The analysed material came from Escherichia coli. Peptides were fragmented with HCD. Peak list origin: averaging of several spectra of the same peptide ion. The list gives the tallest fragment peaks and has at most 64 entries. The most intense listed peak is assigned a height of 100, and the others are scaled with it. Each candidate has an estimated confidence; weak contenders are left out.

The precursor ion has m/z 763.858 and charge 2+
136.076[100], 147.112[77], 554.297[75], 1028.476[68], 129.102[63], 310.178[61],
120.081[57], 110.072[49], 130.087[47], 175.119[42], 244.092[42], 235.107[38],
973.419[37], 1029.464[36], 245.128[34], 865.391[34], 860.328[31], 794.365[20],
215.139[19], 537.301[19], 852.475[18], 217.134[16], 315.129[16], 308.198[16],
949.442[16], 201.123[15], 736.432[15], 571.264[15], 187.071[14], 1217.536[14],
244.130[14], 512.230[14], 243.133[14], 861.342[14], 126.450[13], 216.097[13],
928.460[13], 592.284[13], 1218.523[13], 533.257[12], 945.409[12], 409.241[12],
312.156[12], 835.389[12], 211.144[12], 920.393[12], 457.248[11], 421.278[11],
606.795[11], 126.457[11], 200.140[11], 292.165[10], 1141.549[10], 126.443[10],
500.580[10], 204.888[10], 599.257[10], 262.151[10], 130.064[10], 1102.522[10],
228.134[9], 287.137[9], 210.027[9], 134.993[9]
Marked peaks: y1 = 147.112; y2 = 310.178; y3 = 457.248; y4 = 554.297; y8 = 928.460; y9++ = 533.257; y10++ = 606.795; b3 = 244.092; b4 = 315.129; b6 = 599.257; b9 = 860.328; b10 = 973.419; b12 = 1217.536; y1-H2O = 129.102; y1-NH3 = 130.087; y2-H2O = 292.165; a3 = 216.097; a4 = 287.137; a6 = 571.264; a10 = 945.409; GE internal = 187.071; IP internal = 211.144; PF-CO internal = 217.134; PF internal = 245.128; imm. H = 110.072; imm. F = 120.081; imm. Y = 136.076; b9 13C = 861.342; b12 13C = 1218.523
Best candidate: GGEAFHTGCIPFYK
Conf.: secure, 99%
Mods: none; Theoretical neutral mass: 1525.7024 Da; Matched intensity: 60%; Protein match: Ribonucleoside-diphosphate reductase 1 subunit alpha (nrdA, P00452); Location: 270-283; Species: Escherichia coli; Residues whose order the peaks leave open: G1-E3, T7-C9